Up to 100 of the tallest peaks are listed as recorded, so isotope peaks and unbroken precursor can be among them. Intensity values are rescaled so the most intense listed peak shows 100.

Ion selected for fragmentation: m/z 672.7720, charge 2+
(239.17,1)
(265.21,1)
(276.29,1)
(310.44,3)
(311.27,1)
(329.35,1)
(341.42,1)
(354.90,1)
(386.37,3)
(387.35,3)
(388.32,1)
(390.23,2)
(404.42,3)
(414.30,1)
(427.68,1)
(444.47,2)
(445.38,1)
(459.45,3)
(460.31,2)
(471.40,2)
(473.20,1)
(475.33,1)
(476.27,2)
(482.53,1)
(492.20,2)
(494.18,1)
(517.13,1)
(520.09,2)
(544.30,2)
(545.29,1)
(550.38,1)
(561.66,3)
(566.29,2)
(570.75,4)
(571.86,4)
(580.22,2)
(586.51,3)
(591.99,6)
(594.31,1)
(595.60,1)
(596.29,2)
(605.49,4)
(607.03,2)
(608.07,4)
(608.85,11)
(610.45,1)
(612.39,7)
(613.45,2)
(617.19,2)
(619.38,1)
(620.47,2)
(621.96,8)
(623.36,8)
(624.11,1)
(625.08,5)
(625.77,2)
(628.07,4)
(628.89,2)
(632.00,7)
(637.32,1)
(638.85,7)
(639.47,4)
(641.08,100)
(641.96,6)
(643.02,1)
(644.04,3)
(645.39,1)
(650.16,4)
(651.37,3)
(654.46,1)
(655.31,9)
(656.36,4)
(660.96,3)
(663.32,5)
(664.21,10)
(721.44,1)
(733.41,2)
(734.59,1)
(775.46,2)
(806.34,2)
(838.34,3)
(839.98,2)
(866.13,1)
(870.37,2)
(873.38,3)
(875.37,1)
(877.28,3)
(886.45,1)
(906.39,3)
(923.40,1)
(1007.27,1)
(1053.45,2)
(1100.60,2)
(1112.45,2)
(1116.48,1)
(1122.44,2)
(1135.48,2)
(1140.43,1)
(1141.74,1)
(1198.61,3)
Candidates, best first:
#1 GM(+15.99)SM(+15.99)MYHAQEK: 75%
#2 GM(+15.99)SMM(+15.99)YHAQEK: 15%
Neutral mass: 1343.529 Da
Annotation (top candidate): 570.75 (y9(2+)), 612.39 (y5), 613.45 (y5 M+1), 733.41 (b6), 734.59 (b6 M+1), 870.37 (b7), 906.39 (y7), 1053.45 (y8), 1122.44 (y9-18), 1198.61 (b10)

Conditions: Species in the dataset: Bathymodiolus thermophilus and Bathymodiolus azoricus. Conditions of this sample: material: gill tissue. Protein cleavage by trypsin. The fragment scans are low resolution (about ±0.5 m/z).